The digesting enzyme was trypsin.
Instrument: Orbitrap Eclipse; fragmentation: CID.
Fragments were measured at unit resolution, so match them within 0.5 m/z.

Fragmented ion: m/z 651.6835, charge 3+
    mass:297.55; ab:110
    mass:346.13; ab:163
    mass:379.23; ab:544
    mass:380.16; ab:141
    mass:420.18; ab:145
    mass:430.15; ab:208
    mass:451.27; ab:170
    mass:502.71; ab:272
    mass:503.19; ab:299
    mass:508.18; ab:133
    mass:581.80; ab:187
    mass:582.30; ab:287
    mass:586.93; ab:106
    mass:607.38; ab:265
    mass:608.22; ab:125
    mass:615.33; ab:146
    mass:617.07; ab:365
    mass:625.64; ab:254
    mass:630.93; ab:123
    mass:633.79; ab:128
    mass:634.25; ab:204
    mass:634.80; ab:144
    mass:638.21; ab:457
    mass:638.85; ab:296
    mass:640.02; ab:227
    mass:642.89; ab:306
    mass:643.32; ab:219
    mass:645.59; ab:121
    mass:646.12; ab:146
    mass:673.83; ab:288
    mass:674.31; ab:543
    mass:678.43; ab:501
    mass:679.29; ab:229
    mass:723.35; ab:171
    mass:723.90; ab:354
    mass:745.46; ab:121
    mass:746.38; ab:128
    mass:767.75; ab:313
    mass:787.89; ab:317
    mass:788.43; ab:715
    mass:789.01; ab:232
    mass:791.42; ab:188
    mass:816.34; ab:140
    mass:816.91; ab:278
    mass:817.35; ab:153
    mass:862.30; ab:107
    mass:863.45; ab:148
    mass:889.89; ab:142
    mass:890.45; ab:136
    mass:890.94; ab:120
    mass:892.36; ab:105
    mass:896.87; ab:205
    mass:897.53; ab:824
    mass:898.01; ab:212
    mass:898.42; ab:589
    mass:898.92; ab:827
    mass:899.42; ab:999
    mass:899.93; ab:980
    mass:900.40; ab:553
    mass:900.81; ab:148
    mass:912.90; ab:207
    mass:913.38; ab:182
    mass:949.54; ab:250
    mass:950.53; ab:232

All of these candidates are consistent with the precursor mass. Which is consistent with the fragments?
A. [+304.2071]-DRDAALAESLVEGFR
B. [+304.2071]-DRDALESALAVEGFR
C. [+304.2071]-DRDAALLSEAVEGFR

Option B, [+304.2071]-DRDALESALAVEGFR. The b and y ions that match come to 12 for A, 18 for B and 13 for C.

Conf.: 0.99
Fragment ions: y3 = 379.23, y3 13C = 380.16, b1 = 420.18, y4 = 508.18, b8(2+) = 581.80, y5 = 607.38, y5 13C = 608.22, b9(2+) = 638.21, b10(2+) = 673.83, y6 = 678.43, y6 13C = 679.29, b11(2+) = 723.90, b4-NH3 = 745.46, y14(2+) = 767.75, b12(2+) = 787.89, y7 = 791.42, y9 = 949.54